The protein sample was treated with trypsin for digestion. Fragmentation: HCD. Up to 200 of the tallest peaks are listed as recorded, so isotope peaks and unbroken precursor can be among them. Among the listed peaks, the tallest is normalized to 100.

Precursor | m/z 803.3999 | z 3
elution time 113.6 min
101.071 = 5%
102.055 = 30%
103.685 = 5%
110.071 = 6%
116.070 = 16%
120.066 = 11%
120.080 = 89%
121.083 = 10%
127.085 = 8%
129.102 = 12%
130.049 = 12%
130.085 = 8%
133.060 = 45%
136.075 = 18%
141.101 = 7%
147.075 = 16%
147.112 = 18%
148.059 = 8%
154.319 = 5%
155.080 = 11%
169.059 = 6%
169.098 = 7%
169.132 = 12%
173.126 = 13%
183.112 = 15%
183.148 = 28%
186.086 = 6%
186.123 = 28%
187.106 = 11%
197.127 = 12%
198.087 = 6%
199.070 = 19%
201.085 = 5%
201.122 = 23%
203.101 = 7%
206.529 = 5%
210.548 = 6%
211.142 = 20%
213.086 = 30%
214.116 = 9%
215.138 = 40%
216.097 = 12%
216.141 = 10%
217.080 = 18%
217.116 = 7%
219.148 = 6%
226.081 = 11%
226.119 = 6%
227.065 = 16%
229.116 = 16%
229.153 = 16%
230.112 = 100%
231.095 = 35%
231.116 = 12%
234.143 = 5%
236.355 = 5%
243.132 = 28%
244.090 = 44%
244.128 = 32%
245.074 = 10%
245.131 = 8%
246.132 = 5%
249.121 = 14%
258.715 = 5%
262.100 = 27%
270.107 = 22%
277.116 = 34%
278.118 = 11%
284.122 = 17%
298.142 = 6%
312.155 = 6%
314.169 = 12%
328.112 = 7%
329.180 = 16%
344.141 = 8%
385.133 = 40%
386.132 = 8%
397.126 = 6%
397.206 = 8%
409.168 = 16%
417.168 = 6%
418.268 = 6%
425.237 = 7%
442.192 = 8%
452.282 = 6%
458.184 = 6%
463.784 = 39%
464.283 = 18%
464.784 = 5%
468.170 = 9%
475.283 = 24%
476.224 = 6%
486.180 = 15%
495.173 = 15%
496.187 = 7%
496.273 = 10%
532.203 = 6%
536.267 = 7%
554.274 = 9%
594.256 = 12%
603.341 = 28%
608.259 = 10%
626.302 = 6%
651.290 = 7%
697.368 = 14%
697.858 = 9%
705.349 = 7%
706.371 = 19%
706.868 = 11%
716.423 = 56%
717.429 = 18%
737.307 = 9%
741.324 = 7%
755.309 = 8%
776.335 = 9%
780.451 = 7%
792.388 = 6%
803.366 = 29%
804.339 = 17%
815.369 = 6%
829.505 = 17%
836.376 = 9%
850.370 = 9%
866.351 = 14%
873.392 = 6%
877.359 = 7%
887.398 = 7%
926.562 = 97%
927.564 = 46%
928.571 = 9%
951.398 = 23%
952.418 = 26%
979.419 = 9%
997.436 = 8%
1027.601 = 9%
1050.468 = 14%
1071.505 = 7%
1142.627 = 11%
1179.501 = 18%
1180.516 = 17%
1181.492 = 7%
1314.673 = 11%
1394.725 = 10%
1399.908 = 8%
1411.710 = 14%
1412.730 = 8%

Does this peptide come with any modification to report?
No reportable modification.

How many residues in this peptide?
22 amino acid residues.

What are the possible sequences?
1. ELLSEYDFPGDDTPIIQGSALK (secure, 99%)

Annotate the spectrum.
imm(Q) (101.071) | a1 (102.055) | imm(F) (120.080) | imm(F) isotope (121.083) | y1-H2O (129.102) | y1-NH3 (130.085) | imm(Y) (136.075) | y1 (147.112) | int GSA-H2O (198.087) | y4-NH3^2+ (201.122) | a2 (215.138) | int GSA (216.097) | a2 isotope (216.141) | b2 (243.132) | int PGD (270.107) | int GSAL (329.180) | int PGDD (385.133) | int PGDD isotope (386.132) | y4 (418.268) | b4-H2O (425.237) | int PIIQ (452.282) | y9^2+ (463.784) | y9^2+ isotope (464.283) | y9^2+ 2nd isotope (464.784) | y5 (475.283) | int PGDDT (486.180) | b5-H2O (554.274) | y6 (603.341) | y14-H2O^2+ (697.368) | y14-NH3^2+ (697.858) | y14^2+ (706.371) | y14^2+ isotope (706.868) | y7 (716.423) | y7 isotope (717.429) | y8 (829.505) | b7 (850.370) | y9 (926.562) | y9 isotope (927.564) | y9 2nd isotope (928.571) | b8-H2O (979.419) | b8 (997.436) | y10 (1027.601) | y11 (1142.627) | y13 (1314.673) | y14-NH3 (1394.725) | y14 (1411.710)

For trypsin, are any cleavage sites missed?
No site was missed.

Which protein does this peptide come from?
Elongation factor Tu (tuf, A0ABX6J9Y3), residues 157 to 178.